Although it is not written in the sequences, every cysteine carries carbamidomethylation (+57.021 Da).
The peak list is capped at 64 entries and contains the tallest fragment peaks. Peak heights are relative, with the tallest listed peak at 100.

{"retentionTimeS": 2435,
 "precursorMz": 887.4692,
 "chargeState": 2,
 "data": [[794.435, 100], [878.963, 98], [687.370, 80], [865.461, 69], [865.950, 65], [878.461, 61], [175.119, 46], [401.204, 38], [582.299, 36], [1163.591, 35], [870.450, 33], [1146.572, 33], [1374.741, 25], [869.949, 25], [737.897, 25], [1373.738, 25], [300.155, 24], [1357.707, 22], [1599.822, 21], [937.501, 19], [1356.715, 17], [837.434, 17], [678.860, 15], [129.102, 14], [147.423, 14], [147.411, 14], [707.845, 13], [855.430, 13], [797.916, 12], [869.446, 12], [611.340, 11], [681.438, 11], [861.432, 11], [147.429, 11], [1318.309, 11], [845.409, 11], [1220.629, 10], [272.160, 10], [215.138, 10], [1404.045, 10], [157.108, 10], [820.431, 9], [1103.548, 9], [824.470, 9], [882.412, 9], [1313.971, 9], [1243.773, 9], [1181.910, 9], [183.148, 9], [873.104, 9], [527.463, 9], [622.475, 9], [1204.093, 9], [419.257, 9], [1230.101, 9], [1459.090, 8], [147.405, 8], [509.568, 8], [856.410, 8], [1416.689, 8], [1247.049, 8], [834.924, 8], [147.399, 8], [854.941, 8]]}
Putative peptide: GELTPLPETGYWRVR [90%]
Elemental formula: C81H124N22O23; Error: +1.6 ppm; Bonds covered: 6 of 14; Precursor neutral mass: 1772.924 Da; Order taken from the database: G1-E2, P5-L6, P7-E8, T9-V14
Marked peaks:
175.119	y1 +R
937.501	y7
1163.591	y9 +PE
582.299	y9++
1373.738	y11 +PL
687.370	y11++
737.897	y12++ +T
794.435	y13++ +L
300.155	b3 +GEL
401.204	b4 +T
611.340	b6 +PL
837.434	b8 +PE
1599.822	b14
157.108	y1-H2O
1146.572	y9-NH3
1356.715	y11-NH3
678.860	y11-NH3++
272.160	a3
878.461	precursor-H2O++
878.963	precursor-NH3++
215.138	int(LT)
1357.707	y11-NH3 M+1
1374.741	y11 M+1

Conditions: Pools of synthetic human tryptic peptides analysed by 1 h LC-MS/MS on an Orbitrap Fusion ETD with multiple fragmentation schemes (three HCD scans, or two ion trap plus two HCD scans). Experimental condition: run type: standard. Fragmentation mode: HCD. Material: synthetic peptides.